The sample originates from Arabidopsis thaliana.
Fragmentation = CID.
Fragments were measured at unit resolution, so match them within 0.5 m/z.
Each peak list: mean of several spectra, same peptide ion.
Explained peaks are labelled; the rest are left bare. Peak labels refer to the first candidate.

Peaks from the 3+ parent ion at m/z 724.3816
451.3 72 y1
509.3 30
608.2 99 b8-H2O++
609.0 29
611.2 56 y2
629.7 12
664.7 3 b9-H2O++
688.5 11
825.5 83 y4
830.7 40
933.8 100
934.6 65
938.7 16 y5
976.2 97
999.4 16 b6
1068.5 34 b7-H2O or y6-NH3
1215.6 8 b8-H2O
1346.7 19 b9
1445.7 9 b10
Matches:
1. (itraq8)-IGDDFFSFIVDC(cam)K(itraq8), probability 0.99
Molecular formula: C86[13C]14H151N21[15N]2O28S; Calculated monoisotopic mass: 2170.1230 Da; Intensity explained: 52%; Bonds covered: 6 of 12; Protein match: T-complex protein 1 subunit gamma (CCT3, Q84WV1); Species: Arabidopsis thaliana; Stretches of unproven order: I1-F6, S7-F8